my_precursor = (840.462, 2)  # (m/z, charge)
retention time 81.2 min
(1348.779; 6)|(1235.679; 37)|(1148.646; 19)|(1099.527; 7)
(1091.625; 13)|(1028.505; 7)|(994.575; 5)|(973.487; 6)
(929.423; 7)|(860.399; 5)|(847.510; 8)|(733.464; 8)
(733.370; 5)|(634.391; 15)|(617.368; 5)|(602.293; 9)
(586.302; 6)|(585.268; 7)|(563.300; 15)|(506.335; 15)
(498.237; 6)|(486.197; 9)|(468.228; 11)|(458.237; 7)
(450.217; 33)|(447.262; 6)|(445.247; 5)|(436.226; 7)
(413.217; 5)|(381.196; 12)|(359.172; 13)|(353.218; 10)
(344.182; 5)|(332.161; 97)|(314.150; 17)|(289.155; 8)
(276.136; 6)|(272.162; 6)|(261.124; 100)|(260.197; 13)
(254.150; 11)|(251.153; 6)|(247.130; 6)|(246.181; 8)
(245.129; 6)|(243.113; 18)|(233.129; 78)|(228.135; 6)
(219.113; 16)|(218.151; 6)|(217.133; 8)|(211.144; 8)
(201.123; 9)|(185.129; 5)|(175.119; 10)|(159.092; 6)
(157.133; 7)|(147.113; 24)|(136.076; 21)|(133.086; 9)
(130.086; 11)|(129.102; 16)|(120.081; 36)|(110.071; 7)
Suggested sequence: [+42.0106]-AFAISGPFNVQFLVK (confidence 0.99)
Modified residues: acetylation on the N-terminus
Calculated monoisotopic mass: 1678.9083 Da
Explained intensity: 71%
Backbone bonds with an ion: 12 of 14
Observed mass: 1678.909 Da
Order not fixed by the main ion series: A1-F2, F12-L13
Peak labels:
- F immonium, 120.081
- y1-H2O, 129.102
- y1-NH3, 130.086
- y1, 147.113
- internal AI-CO, 157.133
- internal AI, 185.129
- internal IS, 201.123
- internal PF-CO, 217.133
- internal FA, 219.113
- internal VQ, 228.135
- a2, 233.129
- b2-H2O, 243.113
- internal PF, 245.129
- y2, 246.181
- internal AIS-H2O, 254.150
- b2, 261.124
- internal AIS, 272.162
- internal QF, 276.136
- b3-H2O, 314.150
- b3, 332.161
- internal PFN, 359.172
- b4, 445.247
- internal PFNV, 458.237
- y4, 506.335
- internal PFNVQ, 586.302
- y5-NH3, 617.368
- y5, 634.391
- internal PFNVQF, 733.370
- y6, 733.464
- y7, 847.510
- y8, 994.575
- y9, 1091.625
- y10, 1148.646
- y11, 1235.679

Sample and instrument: This sample is of Homo sapiens origin. Conditions of this sample: clinical group: histologically normal; time: adult; material: liver; extract: SDS-PAGE gel protein fractionation; method: gel fractionation, LTQ Orbitrap Elite; fraction: 07. Digestion enzyme: trypsin. The experiment used HCD for fragmentation.